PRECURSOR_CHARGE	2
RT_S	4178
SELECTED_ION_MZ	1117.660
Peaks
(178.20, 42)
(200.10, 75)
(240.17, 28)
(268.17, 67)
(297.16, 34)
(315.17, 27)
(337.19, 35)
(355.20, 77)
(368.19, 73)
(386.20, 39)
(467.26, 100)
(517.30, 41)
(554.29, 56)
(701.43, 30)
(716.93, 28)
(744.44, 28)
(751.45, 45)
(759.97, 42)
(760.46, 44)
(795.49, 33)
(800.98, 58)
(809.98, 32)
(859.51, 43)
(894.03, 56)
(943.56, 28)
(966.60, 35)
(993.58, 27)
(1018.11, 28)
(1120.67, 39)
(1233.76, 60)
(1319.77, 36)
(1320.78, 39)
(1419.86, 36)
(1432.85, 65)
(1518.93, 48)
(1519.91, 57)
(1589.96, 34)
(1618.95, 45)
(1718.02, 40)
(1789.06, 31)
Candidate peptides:
1) AQPGISPSLKNLLLSVVAGGTVL: good
Modifications: none; Chemical formula: C101H176N26O30; Matched intensity: 56%; Backbone bonds with an ion: 9 of 22; Source protein: Uncharacterized protein (LOC112282547, A9TK82); Residues: 85-107; Protein's organism: Physcomitrium patens; Neutral mass: 2233.305 Da; Residues whose order the peaks leave open: A1-Q2, G4-I5, P7-L13, S15-V16, G19-L23
Peak identities: y6 = 517.30, y21²⁺ = 1018.11, b2 = 200.10, b3 = 297.16, b5 = 467.26, b6 = 554.29, b13 = 1319.77, b14 = 1432.85, b14²⁺ = 716.93, b16 = 1618.95, b16²⁺ = 809.98, b17 = 1718.02, b17²⁺ = 859.51, b18 = 1789.06, b15-H2O²⁺ = 751.45, b16-H2O²⁺ = 800.98, b21-H2O²⁺ = 993.58, internal PGI = 268.17, internal GGTV = 315.17, internal PGIS = 355.20, b13 13C = 1320.78

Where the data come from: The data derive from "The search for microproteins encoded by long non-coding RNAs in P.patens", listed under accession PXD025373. The origin of the sample is Physcomitrium patens. The sample: material: gametophore; extract: endogenous peptides. The experiment did not involve protease digestion of the sample. Instrument and fragmentation method: Q Exactive HF, HCD.